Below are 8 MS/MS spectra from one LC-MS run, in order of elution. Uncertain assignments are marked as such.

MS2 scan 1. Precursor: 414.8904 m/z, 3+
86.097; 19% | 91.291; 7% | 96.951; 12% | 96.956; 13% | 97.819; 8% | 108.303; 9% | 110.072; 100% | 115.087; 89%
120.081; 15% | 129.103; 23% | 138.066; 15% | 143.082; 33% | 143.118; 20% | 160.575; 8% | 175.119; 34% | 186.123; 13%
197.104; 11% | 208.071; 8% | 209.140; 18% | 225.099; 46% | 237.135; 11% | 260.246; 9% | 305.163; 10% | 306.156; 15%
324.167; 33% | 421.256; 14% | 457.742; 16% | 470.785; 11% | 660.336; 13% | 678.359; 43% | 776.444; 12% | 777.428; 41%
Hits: {"AAVSHVQ(deam)QVFR": 0.55, "AAVSHVQQ(deam)VFR": 0.45}
Labelled peaks (top candidate):
86.097; 19% [n/a] | 91.291; 7% [n/a] | 96.951; 12% [n/a] | 96.956; 13% [n/a] | 97.819; 8% [n/a] | 108.303; 9% [n/a] | 110.072; 100% [Imm-H] | 115.087; 89% [a2]
120.081; 15% [Imm-F] | 129.103; 23% [n/a] | 138.066; 15% [n/a] | 143.082; 33% [b2] | 143.118; 20% [n/a] | 160.575; 8% [n/a] | 175.119; 34% [y1] | 186.123; 13% [n/a]
197.104; 11% [int(SH-CO)] | 208.071; 8% [n/a] | 209.140; 18% [int(HV-CO)] | 225.099; 46% [int(SH)] | 237.135; 11% [int(HV)] | 260.246; 9% [n/a] | 305.163; 10% [y2-NH3] | 306.156; 15% [int(VSH-H2O)]
324.167; 33% [int(VSH)] | 421.256; 14% [y3] | 457.742; 16% [y7++] | 470.785; 11% [n/a] | 660.336; 13% [n/a] | 678.359; 43% [y5] | 776.444; 12% [n/a] | 777.428; 41% [y6]

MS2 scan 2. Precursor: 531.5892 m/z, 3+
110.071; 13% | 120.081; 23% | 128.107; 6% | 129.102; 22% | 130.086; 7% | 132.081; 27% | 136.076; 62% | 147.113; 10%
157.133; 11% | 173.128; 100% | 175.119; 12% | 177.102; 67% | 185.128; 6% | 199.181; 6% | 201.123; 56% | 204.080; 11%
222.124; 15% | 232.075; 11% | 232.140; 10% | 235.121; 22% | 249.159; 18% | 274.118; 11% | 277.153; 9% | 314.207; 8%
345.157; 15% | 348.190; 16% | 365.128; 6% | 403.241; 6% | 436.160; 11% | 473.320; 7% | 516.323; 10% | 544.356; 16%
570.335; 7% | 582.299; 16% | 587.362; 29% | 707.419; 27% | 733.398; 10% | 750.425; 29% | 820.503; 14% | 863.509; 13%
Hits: {"(cam)-FC(cam)ALIDYAPHSNK": 0.40, "none of these": 0.60}
Labelled peaks:
110.071; 13% [Imm-H] | 120.081; 23% [Imm-F] | 128.107; 6% [n/a] | 129.102; 22% [y1-H2O] | 130.086; 7% [y1-NH3] | 132.081; 27% [n/a] | 136.076; 62% [Imm-Y] | 147.113; 10% [y1]
157.133; 11% [n/a] | 173.128; 100% [n/a] | 175.119; 12% [n/a] | 177.102; 67% [a1] | 185.128; 6% [n/a] | 199.181; 6% [n/a] | 201.123; 56% [n/a] | 204.080; 11% [n/a]
222.124; 15% [n/a] | 232.075; 11% [n/a] | 232.140; 10% [n/a] | 235.121; 22% [n/a] | 249.159; 18% [n/a] | 274.118; 11% [n/a] | 277.153; 9% [n/a] | 314.207; 8% [n/a]
345.157; 15% [int(C(cam)AL)] | 348.190; 16% [y3] | 365.128; 6% [b2] | 403.241; 6% [n/a] | 436.160; 11% [b3] | 473.320; 7% [n/a] | 516.323; 10% [n/a] | 544.356; 16% [n/a]
570.335; 7% [n/a] | 582.299; 16% [y5] | 587.362; 29% [n/a] | 707.419; 27% [n/a] | 733.398; 10% [n/a] | 750.425; 29% [n/a] | 820.503; 14% [n/a] | 863.509; 13% [n/a]

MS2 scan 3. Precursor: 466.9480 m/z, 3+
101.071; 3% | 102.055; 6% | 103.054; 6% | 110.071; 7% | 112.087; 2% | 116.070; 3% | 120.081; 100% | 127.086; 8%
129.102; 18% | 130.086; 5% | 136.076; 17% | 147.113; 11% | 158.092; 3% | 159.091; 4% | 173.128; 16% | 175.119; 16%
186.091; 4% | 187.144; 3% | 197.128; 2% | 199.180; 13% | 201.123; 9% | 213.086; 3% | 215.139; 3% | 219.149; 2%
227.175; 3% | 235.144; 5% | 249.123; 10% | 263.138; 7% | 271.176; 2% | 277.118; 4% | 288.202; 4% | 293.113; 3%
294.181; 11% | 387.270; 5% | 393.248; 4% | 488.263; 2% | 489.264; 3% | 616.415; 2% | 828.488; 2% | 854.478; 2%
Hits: no reliable match

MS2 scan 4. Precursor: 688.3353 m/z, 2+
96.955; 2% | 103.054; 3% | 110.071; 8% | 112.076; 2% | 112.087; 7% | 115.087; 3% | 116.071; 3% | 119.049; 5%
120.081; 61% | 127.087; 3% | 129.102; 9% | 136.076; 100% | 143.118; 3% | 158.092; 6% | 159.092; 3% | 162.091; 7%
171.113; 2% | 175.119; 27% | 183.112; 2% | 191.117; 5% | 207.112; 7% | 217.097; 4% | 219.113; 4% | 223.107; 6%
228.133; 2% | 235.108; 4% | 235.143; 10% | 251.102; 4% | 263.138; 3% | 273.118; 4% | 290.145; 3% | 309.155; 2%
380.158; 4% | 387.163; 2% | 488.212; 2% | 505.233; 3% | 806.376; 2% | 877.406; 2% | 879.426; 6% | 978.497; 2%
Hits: {"FSYVAFK(fo)TNDR": 0.85, "none of these": 0.15}
Molecular formula: C63H90N16O19
Cleavages seen: 6 of 10
Labelled peaks:
96.955; 2% [n/a] | 103.054; 3% [n/a] | 110.071; 8% [n/a] | 112.076; 2% [n/a] | 112.087; 7% [Imm-R-NH3] | 115.087; 3% [n/a] | 116.071; 3% [n/a] | 119.049; 5% [n/a]
120.081; 61% [Imm-F] | 127.087; 3% [n/a] | 129.102; 9% [n/a] | 136.076; 100% [Imm-Y] | 143.118; 3% [int(VA-CO)] | 158.092; 6% [y1-NH3] | 159.092; 3% [n/a] | 162.091; 7% [n/a]
171.113; 2% [int(VA)] | 175.119; 27% [y1] | 183.112; 2% [n/a] | 191.117; 5% [int(AF-CO)] | 207.112; 7% [a2] | 217.097; 4% [b2-H2O] | 219.113; 4% [int(AF)] | 223.107; 6% [int(SY-CO)]
228.133; 2% [n/a] | 235.108; 4% [b2] | 235.143; 10% [int(YV-CO)] | 251.102; 4% [int(SY)] | 263.138; 3% [int(YV)] | 273.118; 4% [y2-NH3] | 290.145; 3% [y2] | 309.155; 2% [n/a]
380.158; 4% [b3-H2O] | 387.163; 2% [y3-NH3] | 488.212; 2% [y4-NH3] | 505.233; 3% [y4] | 806.376; 2% [n/a] | 877.406; 2% [n/a] | 879.426; 6% [y7] | 978.497; 2% [y8]

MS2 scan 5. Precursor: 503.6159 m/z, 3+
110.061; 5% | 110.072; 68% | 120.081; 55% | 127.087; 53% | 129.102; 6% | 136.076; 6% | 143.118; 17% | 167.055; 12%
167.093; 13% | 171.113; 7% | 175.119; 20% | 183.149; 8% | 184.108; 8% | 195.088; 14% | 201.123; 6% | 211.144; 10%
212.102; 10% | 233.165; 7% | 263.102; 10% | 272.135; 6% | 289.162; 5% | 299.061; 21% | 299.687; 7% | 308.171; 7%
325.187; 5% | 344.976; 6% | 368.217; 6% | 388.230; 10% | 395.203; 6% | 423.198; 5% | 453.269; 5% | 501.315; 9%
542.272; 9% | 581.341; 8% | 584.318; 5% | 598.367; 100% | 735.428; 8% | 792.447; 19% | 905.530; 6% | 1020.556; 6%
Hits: {"K(carb)GLFDLGHPLVNR": 0.45, "(carb)-KGLFDLGHPLVNR": 0.40, "none of these": 0.15}
Labelled peaks (top candidate):
110.061; 5% [n/a] | 110.072; 68% [Imm-H] | 120.081; 55% [Imm-F] | 127.087; 53% [n/a] | 129.102; 6% [n/a] | 136.076; 6% [n/a] | 143.118; 17% [int(GL-CO)] | 167.055; 12% [n/a]
167.093; 13% [int(GH-CO)] | 171.113; 7% [int(GL)] | 175.119; 20% [y1] | 183.149; 8% [int(PL-CO)] | 184.108; 8% [n/a] | 195.088; 14% [int(GH)] | 201.123; 6% [n/a] | 211.144; 10% [int(PL)]
212.102; 10% [b2-NH3] | 233.165; 7% [n/a] | 263.102; 10% [int(FD)] | 272.135; 6% [y2-NH3] | 289.162; 5% [y2] | 299.061; 21% [n/a] | 299.687; 7% [y5++] | 308.171; 7% [int(LGH)]
325.187; 5% [b3-NH3] | 344.976; 6% [n/a] | 368.217; 6% [y6++] | 388.230; 10% [y3] | 395.203; 6% [n/a] | 423.198; 5% [int(DLGH)] | 453.269; 5% [y8++] | 501.315; 9% [y4]
542.272; 9% [n/a] | 581.341; 8% [y5-NH3] | 584.318; 5% [y10++] | 598.367; 100% [y5] | 735.428; 8% [y6] | 792.447; 19% [y7] | 905.530; 6% [y8] | 1020.556; 6% [y9]

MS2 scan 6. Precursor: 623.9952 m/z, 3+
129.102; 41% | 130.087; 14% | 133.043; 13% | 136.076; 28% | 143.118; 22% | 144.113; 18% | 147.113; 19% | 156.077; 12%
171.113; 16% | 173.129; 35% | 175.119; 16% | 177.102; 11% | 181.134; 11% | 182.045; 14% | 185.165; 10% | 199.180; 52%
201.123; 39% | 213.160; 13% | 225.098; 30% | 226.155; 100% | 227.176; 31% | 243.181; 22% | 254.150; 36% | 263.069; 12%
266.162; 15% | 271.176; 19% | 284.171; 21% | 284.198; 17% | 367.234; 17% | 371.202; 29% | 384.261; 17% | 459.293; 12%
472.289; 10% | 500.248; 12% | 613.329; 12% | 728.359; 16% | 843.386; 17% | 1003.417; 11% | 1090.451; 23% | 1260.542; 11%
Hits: {"K(carb)VLLLGLSC(cam)DDLESHK": 0.80, "(carb)-KVLLLGLSC(cam)DDLESHK": 0.05}
Labelled peaks (top candidate):
129.102; 41% [y1-H2O] | 130.087; 14% [y1-NH3] | 133.043; 13% [Imm-C(cam)] | 136.076; 28% [n/a] | 143.118; 22% [n/a] | 144.113; 18% [a1] | 147.113; 19% [y1] | 156.077; 12% [n/a]
171.113; 16% [n/a] | 173.129; 35% [n/a] | 175.119; 16% [n/a] | 177.102; 11% [y3-H2O++] | 181.134; 11% [n/a] | 182.045; 14% [n/a] | 185.165; 10% [n/a] | 199.180; 52% [n/a]
201.123; 39% [n/a] | 213.160; 13% [n/a] | 225.098; 30% [n/a] | 226.155; 100% [n/a] | 227.176; 31% [n/a] | 243.181; 22% [a2] | 254.150; 36% [b2-NH3] | 263.069; 12% [n/a]
266.162; 15% [y2-H2O] | 271.176; 19% [b2] | 284.171; 21% [y2] | 284.198; 17% [int(LLG)] | 367.234; 17% [b3-NH3] | 371.202; 29% [y3] | 384.261; 17% [b3] | 459.293; 12% [n/a]
472.289; 10% [n/a] | 500.248; 12% [y4] | 613.329; 12% [y5] | 728.359; 16% [y6] | 843.386; 17% [y7] | 1003.417; 11% [y8] | 1090.451; 23% [y9] | 1260.542; 11% [y11]

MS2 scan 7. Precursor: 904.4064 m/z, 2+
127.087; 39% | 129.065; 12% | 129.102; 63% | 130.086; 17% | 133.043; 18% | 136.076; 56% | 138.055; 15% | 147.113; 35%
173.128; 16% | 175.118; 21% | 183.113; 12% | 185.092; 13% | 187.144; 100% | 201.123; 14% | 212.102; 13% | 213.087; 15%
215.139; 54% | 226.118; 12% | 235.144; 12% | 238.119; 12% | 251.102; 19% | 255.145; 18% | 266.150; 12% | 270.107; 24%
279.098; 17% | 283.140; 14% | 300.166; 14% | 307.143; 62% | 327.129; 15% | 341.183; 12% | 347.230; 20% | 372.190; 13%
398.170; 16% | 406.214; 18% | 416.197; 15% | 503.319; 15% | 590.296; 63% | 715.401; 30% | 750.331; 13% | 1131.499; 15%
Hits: {"AGK(carb)DYVFSFC(cam)PSVC(cam)K": 0.65, "(carb)-AGKDYVFSFC(cam)PSVC(cam)K": 0.15, "none of these": 0.20}
Labelled peaks (top candidate):
127.087; 39% [n/a] | 129.065; 12% [b2] | 129.102; 63% [y1-H2O] | 130.086; 17% [y1-NH3] | 133.043; 18% [Imm-C(cam)] | 136.076; 56% [Imm-Y] | 138.055; 15% [n/a] | 147.113; 35% [y1]
173.128; 16% [n/a] | 175.118; 21% [n/a] | 183.113; 12% [n/a] | 185.092; 13% [n/a] | 187.144; 100% [n/a] | 201.123; 14% [n/a] | 212.102; 13% [n/a] | 213.087; 15% [n/a]
215.139; 54% [n/a] | 226.118; 12% [n/a] | 235.144; 12% [n/a] | 238.119; 12% [n/a] | 251.102; 19% [n/a] | 255.145; 18% [n/a] | 266.150; 12% [n/a] | 270.107; 24% [n/a]
279.098; 17% [n/a] | 283.140; 14% [b3-NH3] | 300.166; 14% [b3] | 307.143; 62% [y2] | 327.129; 15% [n/a] | 341.183; 12% [n/a] | 347.230; 20% [n/a] | 372.190; 13% [n/a]
398.170; 16% [b4-NH3] | 406.214; 18% [y3] | 416.197; 15% [n/a] | 503.319; 15% [n/a] | 590.296; 63% [y5] | 715.401; 30% [n/a] | 750.331; 13% [y6] | 1131.499; 15% [y9]

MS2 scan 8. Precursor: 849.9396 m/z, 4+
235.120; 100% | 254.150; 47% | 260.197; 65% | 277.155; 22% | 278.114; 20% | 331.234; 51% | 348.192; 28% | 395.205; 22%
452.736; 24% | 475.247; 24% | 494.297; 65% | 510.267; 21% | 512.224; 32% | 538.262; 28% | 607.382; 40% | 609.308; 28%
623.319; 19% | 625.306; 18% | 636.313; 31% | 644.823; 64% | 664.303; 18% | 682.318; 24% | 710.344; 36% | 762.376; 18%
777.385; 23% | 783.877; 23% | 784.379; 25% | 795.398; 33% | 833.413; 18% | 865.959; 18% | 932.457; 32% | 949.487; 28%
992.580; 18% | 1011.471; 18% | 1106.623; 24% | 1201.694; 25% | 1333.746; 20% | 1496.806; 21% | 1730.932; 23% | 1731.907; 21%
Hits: {"LSAEHGSLHK(me)NTMFVPHYNLNANSIIYALK": 0.35, "none of these": 0.65}
Labelled peaks:
235.120; 100% [int(PH)] | 254.150; 47% [b3-H2O] | 260.197; 65% [y2] | 277.155; 22% [int(IY)] | 278.114; 20% [int(YN)] | 331.234; 51% [y3] | 348.192; 28% [int(IYA)] | 395.205; 22% [int(HGSL)]
452.736; 24% [n/a] | 475.247; 24% [n/a] | 494.297; 65% [y4] | 510.267; 21% [a5] | 512.224; 32% [int(PHYN)] | 538.262; 28% [b5] | 607.382; 40% [y5] | 609.308; 28% [n/a]
623.319; 19% [n/a] | 625.306; 18% [int(PHYNL)] | 636.313; 31% [n/a] | 644.823; 64% [n/a] | 664.303; 18% [b7-H2O] | 682.318; 24% [b7] | 710.344; 36% [n/a] | 762.376; 18% [n/a]
777.385; 23% [b8-H2O] | 783.877; 23% [n/a] | 784.379; 25% [b14++] | 795.398; 33% [b8] | 833.413; 18% [n/a] | 865.959; 18% [y15++] | 932.457; 32% [b9] | 949.487; 28% [n/a]
992.580; 18% [y9] | 1011.471; 18% [n/a] | 1106.623; 24% [y10] | 1201.694; 25% [y11-H2O] | 1333.746; 20% [y12] | 1496.806; 21% [y13] | 1730.932; 23% [y15] | 1731.907; 21% [n/a]

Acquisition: Cleaved with trypsin. These are HCD spectra.